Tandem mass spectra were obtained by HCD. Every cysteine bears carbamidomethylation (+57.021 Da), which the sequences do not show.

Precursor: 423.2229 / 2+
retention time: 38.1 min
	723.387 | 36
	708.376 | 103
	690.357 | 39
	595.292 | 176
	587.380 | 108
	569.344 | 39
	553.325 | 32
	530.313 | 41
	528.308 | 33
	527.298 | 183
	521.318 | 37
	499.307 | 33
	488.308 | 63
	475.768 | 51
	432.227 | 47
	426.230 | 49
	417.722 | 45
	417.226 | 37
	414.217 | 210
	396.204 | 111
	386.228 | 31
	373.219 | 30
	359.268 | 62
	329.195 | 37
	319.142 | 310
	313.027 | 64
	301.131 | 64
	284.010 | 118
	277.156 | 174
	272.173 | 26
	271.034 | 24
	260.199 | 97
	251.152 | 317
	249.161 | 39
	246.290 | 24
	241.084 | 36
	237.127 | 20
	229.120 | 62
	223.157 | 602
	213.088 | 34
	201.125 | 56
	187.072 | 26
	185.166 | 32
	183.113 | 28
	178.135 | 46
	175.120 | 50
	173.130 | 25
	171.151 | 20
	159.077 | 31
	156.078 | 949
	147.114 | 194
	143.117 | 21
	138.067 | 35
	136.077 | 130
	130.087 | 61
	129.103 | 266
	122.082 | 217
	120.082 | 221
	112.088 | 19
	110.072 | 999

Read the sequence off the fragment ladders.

With m/z 423.2229 and charge 2+, the precursor has a neutral mass of 844.431 Da.

y ladder, read from the C-terminal end, beginning with water plus a proton (19.018):
y1 156.078: +137.060 = H
y2 319.142: +163.064 = Y
y3 432.227: +113.085 = L/I
y4 595.292: +163.065 = Y
y5 708.376: +113.084 = L/I
From the last y ion to the intact peptide (MH+): 137.06 = H

b ions in order from the N-terminus, measured from a proton (1.007):
b2 251.152: +250.145 = possibly H + L/I (order not shown)
b3 414.217: +163.065 = Y
b4 527.298: +113.081 = L/I
From the last b ion to the whole peptide (MH+ - H2O): 300.13 = possibly H + Y, or N + W (order not shown)

The peptide matched here is HIYLYH; its mass is calculated as 844.423 Da. Caveat: nothing in these steps tells L from I.

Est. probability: 98%
Peaks accounted for: {"imm. H": 110.07, "imm. Y": 136.08, "y1-H2O": 138.07, "y1": 156.08, "a2": 223.16, "int. IY-CO": 249.16, "b2": 251.15, "int. IY": 277.16, "y2-H2O": 301.13, "y2": 319.14, "b3-H2O": 396.20, "b3": 414.22, "y3": 432.23, "a4": 499.31, "b4": 527.30, "y4": 595.29, "y5": 708.38}